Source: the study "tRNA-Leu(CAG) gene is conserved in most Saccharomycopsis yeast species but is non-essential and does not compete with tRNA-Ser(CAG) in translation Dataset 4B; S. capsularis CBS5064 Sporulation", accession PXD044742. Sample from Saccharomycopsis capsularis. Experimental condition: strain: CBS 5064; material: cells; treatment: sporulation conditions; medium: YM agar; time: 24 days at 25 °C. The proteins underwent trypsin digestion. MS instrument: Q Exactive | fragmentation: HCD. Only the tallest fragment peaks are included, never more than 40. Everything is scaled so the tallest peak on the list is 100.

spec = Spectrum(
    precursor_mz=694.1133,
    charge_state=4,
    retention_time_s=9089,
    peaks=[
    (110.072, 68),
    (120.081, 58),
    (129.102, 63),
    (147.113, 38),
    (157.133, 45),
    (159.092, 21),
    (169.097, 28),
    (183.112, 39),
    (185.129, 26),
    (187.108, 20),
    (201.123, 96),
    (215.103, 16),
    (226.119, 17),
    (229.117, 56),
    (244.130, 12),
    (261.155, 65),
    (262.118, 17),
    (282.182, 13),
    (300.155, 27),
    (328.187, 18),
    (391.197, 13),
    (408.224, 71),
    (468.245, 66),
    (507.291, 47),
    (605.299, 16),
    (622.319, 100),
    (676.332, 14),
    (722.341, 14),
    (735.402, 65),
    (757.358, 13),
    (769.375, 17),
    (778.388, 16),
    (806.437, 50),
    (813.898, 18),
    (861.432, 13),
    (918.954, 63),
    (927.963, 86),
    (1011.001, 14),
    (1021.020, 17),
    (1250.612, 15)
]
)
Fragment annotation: y5 at 622.32; a2 at 201.12; b18 2+ at 927.96; y3 at 408.22; imm. H at 110.07; int PAIAD at 468.25; y6 at 735.40; y2 at 261.16; y1-H2O at 129.10; b18-H2O 2+ at 918.95; imm. F at 120.08; b2 at 229.12; y7 at 806.44; y4 at 507.29; int LA-CO at 157.13; y1 at 147.11; int PA at 169.10; int IAD at 300.16; int LA at 185.13; imm. W at 159.09; int DV-CO at 187.11; int LDV at 328.19; int FN at 262.12; b15-H2O 2+ at 769.38; b15 2+ at 778.39; int DV at 215.10; b12 at 1250.61; b7 at 722.34; y3-NH3 at 391.20; b17-H2O 2+ at 861.43; int PAI at 282.18; y2-NH3 at 244.13
What it could be:
1. EVLAGHDGTWIAHPAIADIALDVFNK: 0.90
Mods: none | Calculated monoisotopic mass: 2772.4235 Da | Intensity explained: 90% | Order taken from the database: E1-V2, L3-D7, G8-A12, H13-A15, I16-D18